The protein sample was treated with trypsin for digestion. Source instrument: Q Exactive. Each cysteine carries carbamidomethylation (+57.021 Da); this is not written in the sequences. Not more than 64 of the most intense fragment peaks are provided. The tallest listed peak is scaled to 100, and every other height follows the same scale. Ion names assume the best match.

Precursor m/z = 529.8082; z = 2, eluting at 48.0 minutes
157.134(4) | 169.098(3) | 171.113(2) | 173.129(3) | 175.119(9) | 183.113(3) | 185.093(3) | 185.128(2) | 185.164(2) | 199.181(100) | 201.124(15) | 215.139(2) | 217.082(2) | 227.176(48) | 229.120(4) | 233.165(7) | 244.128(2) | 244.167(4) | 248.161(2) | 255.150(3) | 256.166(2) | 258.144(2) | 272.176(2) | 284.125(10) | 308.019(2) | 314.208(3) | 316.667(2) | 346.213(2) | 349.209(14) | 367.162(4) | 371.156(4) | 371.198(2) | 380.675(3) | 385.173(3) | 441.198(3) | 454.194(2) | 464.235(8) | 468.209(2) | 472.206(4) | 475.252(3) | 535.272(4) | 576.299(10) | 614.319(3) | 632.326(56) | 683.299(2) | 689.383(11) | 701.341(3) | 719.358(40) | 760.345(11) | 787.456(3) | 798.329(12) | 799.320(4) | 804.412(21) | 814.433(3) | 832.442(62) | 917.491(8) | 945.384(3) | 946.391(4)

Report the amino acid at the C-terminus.
K, that is, lysine.

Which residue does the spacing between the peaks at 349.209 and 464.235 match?
The peaks are 115.026 apart, matching aspartate (D) with residue mass 115.027.

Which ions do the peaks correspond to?
169.098 = int. PA | 173.129 = int. IS-CO | 183.113 = int. IS-H2O | 185.093 = int. SP | 199.181 = a2 | 201.124 = int. IS | 217.082 = int. DT | 227.176 = b2 | 248.161 = y2 | 284.125 = int. PAD | 314.208 = int. IIS | 316.667 = y6 2+ | 349.209 = y3 | 371.156 = int. SPAD | 385.173 = int. PADT | 464.235 = y4 | 535.272 = y5 | 614.319 = y6-H2O | 632.326 = y6 | 701.341 = y7-H2O | 719.358 = y7 | 814.433 = y8-H2O | 832.442 = y8

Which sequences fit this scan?
IIISPADTTK (99%)

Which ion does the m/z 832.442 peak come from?
m/z 832.442 is identified as y8, representing the last 8 residues (ISPADTTK), charge 1+.

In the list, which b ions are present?
b2.